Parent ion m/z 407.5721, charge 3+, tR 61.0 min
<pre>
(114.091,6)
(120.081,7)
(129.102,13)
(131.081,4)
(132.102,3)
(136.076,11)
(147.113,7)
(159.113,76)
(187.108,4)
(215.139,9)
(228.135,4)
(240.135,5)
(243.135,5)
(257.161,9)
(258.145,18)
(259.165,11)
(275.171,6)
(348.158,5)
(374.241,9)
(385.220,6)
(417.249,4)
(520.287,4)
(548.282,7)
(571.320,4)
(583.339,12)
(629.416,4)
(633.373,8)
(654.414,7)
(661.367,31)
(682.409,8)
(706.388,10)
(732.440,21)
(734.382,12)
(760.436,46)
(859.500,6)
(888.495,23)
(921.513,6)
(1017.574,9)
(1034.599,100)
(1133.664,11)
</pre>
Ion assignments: 129.102: y1-H2O, 136.076: imm(Y), 147.113: y1, 159.113: a2, 187.108: b2, 228.135: int(VQ), 257.161: y2-H2O, 258.145: y2-NH3, 275.171: y2, 374.241: y3, 385.220: int(IRD), 548.282: int(IRDY), 571.320: b5, 706.388: a6, 734.382: b6, 921.513: y7, 1017.574: y8-NH3, 1034.599: y8, 1133.664: y9
Call: SVIRDYLVQK
Certainty: firm
Modifications: none; Theoretical neutral mass: 1219.6925 Da; Matched intensity: 59%; Organism: Homo sapiens; Residues the ladder does not order: R4-D5

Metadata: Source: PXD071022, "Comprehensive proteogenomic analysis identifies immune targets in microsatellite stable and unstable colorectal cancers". Sampled organism(s): Homo sapiens. Conditions of this sample: material: primary tumor tissue (colon); clinical group: gastrointestinal stromal tumor; extract: HLA class I peptides (W6/32 immunoprecipitation). The samples were not digested with a protease. Spectra from Orbitrap Ascend.